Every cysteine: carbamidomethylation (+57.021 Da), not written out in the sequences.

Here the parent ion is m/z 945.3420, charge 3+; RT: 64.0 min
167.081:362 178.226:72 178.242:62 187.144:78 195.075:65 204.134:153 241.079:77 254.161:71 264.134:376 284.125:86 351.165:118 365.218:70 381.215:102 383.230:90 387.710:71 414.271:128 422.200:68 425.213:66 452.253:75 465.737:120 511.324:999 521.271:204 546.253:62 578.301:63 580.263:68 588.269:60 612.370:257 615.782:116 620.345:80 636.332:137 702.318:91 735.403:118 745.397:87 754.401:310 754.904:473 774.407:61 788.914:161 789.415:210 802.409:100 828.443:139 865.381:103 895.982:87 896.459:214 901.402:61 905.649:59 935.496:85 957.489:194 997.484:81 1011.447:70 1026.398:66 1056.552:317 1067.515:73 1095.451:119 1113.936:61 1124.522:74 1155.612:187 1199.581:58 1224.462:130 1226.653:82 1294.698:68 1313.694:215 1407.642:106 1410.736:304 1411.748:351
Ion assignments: 425.21 -> y3 +YSR | 588.27 -> y4 +Y | 702.32 -> y5 +N | 865.38 -> y6 +Y | 1095.45 -> y8 +DD | 1224.46 -> y9 +E | 1026.40 -> y17++
Putative IDs: {"DGGEPCS[Phospho]PPGPFDGCEDDYNYYSR": "fairly high, 90%"}
Mods: phosphorylation on S7; Monoisotopic mass: 2832.9946 Da; Cleavages seen: 7 of 23; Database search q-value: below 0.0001; Neutral mass: 2833.004 Da; Residues whose order the peaks leave open: D1-S7, P8-C15, Y22-R24

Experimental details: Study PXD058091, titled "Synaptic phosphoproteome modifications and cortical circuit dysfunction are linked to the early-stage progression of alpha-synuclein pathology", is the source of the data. The sample analysed here came from Mus musculus. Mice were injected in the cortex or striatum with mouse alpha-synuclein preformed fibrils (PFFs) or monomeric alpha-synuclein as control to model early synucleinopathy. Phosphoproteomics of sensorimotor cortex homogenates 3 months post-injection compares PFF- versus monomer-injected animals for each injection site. Cortex homogenized in ammonium bicarbonate with inhibitors, acetone precipitated, reduced/alkylated (iodoethanol), barocycler trypsin digestion, C18 desalting, PolyMAC phosphopeptide enrichment; nanoLC C18 160-min gradient, Orbitrap Fusion Lumos DDA HCD. The sample: strain: C57; material: sensorimotor cortex homogenate; treatment: alpha-synuclein preformed fibrils; time: 3 months post-injection; extract: phosphopeptide enrichment (PolyMAC). The sample was digested using trypsin. Peptides were fragmented with HCD and the spectra were recorded on Orbitrap Fusion Lumos.